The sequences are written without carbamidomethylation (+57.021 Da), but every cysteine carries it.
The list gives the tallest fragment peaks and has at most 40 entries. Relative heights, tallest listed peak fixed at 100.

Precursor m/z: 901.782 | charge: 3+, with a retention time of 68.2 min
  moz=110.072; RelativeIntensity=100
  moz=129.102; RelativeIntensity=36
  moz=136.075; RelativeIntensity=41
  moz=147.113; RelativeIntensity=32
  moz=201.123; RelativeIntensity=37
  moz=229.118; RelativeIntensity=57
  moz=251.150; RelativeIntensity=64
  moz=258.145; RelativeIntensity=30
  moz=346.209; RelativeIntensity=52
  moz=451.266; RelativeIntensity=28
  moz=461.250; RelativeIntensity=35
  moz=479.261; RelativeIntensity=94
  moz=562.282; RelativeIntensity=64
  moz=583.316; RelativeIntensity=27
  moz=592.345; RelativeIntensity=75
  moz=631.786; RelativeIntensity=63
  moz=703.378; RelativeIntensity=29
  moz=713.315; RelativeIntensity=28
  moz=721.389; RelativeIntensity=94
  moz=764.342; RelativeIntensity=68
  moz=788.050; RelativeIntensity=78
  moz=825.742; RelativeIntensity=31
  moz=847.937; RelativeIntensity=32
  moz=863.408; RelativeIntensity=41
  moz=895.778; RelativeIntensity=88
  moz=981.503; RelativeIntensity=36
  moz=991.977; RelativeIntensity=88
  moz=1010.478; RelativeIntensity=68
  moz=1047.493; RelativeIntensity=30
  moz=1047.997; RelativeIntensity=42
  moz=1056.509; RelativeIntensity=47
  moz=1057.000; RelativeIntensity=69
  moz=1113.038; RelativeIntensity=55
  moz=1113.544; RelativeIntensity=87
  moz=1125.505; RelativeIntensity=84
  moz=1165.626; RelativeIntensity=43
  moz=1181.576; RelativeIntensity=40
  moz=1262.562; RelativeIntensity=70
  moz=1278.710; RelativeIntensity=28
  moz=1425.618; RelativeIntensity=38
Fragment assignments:
- y1 +K, 147.11
- y3 +AQ, 346.21
- y5 +SE, 562.28
- y7 +SD, 764.34
- y8 +V, 863.41
- y9 +F, 1010.48
- y10 +D, 1125.51
- y11 +H, 1262.56
- y11 2+, 631.79
- y12 +Y, 1425.62
- y12 2+, 713.32
- y17 2+, 991.98
- y19 2+ +LE, 1113.04
- y20 2+ +H, 1181.58
- y20 3+, 788.05
- y21 3+ +I, 825.74
- b2 +EV, 229.12
- b4 +IH, 479.26
- b5 +L, 592.35
- b6 +E, 721.39
- b8 +PY, 981.50
- b10 +IA, 1165.63
- b10 2+, 583.32
- b11 +L, 1278.71
- y1-H2O, 129.10
- y2-NH3, 258.15
- y18-H2O 2+, 1047.49
- b4-H2O, 461.25
- b6-H2O, 703.38
- a2, 201.12
- a4, 451.27
- p-H2O 3+, 895.78
- int IH, 251.15
- Imm-H, 110.07
- Imm-Y, 136.08
- y18-H2O 2+ M+1, 1048.00
- y19 2+ M+1, 1113.54
Top candidate: EVIHLEPYIALYHDFVSDSEAQK
How sure: 99%
Modifications: none; Calculated monoisotopic mass: 2702.3228 Da; From protein: Prolyl 4-hydroxylase subunit alpha-3 (P4HA3, Q7Z4N8); Position in protein: 340-362; Organism: Homo sapiens; Order not fixed by the main ion series: E1-V2, P7-Y8, I9-A10, S17-D18, S19-E20, A21-Q22

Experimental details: Sample species: Homo sapiens. Enzyme used for proteolysis: trypsin. Acquired with HCD fragmentation.